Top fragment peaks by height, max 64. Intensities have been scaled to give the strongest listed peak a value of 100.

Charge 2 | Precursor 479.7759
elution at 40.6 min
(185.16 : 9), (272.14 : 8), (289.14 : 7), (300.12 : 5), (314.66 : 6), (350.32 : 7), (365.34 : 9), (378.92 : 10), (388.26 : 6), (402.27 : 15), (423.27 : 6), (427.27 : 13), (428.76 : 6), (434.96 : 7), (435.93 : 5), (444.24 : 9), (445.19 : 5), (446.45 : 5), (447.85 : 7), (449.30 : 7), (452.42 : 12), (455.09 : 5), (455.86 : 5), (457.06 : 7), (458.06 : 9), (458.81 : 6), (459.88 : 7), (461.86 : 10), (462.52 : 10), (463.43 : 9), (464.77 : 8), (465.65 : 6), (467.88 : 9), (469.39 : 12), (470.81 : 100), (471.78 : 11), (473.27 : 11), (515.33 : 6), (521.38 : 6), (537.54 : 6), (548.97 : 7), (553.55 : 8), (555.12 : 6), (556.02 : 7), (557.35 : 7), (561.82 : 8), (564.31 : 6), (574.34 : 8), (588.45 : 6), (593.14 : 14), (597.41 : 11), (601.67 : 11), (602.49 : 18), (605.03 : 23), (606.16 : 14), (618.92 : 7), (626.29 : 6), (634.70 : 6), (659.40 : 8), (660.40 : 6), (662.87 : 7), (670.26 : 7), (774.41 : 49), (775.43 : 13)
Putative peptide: LADGSLLNR [0.99]
Mods: none | Molecular formula: C40H71N13O14 | Monoisotopic mass: 957.5243 Da | Mass error: +13.4 ppm | Intensity explained: 38% | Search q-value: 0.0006
Peak annotations: b2+ 185.16; y2+ 289.14; b3+ 300.12; y3+ 402.27; y8++ 423.27; b5+ 444.24; parent-H2O++ 470.81; y4+ 515.33; b6+ 557.35; y5+ 602.49; y6+ 659.40; y7+ 774.41; y7+ M+1 775.43

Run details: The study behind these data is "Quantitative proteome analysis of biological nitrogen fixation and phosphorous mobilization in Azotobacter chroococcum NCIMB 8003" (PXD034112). Label-free quantitative proteomics of the free-living diazotroph Azotobacter chroococcum grown under nitrogen-fixing (diazotrophic) and/or phosphorus-mobilizing conditions. Cells were sampled at matched growth and consumption rates to compare proteome changes between conditions. The dataset was later reanalysed to test how statistical methods affect functional enrichment. Cells washed in phosphate buffer, sonicated, proteins precipitated with 2D Clean-Up kit, resuspended in urea buffer; label-free LC-MS/MS on Orbitrap Fusion. Conditions of this sample: organism: Azotobacter chroococcum; strain: NCIMB 8003; material: cells. Protease used: trypsin. Mass spectrometer Orbitrap Fusion, fragmentation CID. The fragment scans are low resolution (about ±0.5 m/z).